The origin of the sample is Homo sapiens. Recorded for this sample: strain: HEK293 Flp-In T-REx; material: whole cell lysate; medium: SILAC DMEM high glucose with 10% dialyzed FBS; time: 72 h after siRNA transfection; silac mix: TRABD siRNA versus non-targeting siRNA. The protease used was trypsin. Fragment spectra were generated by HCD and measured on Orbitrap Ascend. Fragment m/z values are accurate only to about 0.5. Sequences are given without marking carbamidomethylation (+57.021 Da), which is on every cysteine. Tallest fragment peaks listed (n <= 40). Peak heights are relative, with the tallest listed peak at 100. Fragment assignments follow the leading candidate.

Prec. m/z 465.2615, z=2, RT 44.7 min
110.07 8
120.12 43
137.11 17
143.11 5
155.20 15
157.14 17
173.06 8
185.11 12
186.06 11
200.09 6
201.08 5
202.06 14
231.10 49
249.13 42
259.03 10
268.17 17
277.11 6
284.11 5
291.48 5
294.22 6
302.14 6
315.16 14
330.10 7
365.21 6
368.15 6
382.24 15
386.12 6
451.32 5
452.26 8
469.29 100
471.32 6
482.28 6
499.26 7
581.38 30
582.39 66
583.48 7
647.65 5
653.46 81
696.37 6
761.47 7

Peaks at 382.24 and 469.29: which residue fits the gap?
gap=87.05; residue=serine (S); residue mass=87.03

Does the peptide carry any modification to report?
Modified: yes (a heavy SILAC label on K8).

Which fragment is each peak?
155.20: y1, 268.17: y2, 382.24: y3, 469.29: y4, 582.39: y5, 653.46: y6, 277.11: b2, 137.11: y1-18, 365.21: y3-17, 451.32: y4-18, 452.26: y4-17, 259.03: b2-18, 330.10: b3-18, 249.13: a2, 120.12: immonium F, 583.48: y5 M+1

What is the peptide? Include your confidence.
1. EFALSNLK[Label:13C(6)15N(2)] [near certain, 99%]

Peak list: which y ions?
y1, y2, y3, y4, y5 and y6.

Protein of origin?
Probable ATP-dependent RNA helicase DDX23 (DDX23, Q9BUQ8), residues 704 to 711.